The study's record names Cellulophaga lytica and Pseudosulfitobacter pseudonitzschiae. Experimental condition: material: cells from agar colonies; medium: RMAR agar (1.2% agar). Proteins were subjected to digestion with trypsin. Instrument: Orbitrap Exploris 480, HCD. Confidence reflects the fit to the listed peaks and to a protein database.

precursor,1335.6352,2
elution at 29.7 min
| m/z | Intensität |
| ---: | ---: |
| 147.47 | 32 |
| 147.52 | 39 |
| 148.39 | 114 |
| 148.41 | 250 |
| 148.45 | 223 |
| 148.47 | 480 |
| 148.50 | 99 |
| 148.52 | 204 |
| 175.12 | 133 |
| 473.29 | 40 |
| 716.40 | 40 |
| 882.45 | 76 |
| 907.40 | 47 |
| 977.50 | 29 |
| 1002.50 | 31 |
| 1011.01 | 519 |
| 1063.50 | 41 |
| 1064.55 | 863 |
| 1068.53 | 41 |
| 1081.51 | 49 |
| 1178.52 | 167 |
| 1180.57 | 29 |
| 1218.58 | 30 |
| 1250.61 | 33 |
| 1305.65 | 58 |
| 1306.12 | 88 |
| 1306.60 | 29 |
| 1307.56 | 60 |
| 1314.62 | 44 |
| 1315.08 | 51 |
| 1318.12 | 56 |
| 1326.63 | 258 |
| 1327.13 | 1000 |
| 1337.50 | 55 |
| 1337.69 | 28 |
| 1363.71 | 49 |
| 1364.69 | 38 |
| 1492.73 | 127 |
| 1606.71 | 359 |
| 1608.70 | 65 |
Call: YAWNDKERDEIADSFNGSVGIQR [confident]
Modifications: none
Molecular formula: C115H172N34O40
Mass error: +3.3 ppm
Share of listed intensity explained: 65%
Backbone bonds with an ion: 12 of 22
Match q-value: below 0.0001
Source protein: DNA gyrase subunit B (gyrB, F0RGC0)
Residues: 559-581
Measured neutral mass: 2669.256 Da
Order not shown by the fragments: Y1-A2, W3-N4, K6-E7, A12-D13, S14-N16, G17-V19, G20-Q22
Peak assignments: 175.12 y1, 473.29 y4, 716.40 y7, 1064.55 y10, 1250.61 y12, 1492.73 y14, 882.45 y16++, 1011.01 y18++, 1068.53 y19++, 1218.58 y21++, 907.40 b7, 1063.50 b8, 1178.52 b9, 1307.56 b10, 1606.71 b13, 1002.50 y18-NH3++, 1326.63 p-H2O++, 1327.13 p-NH3++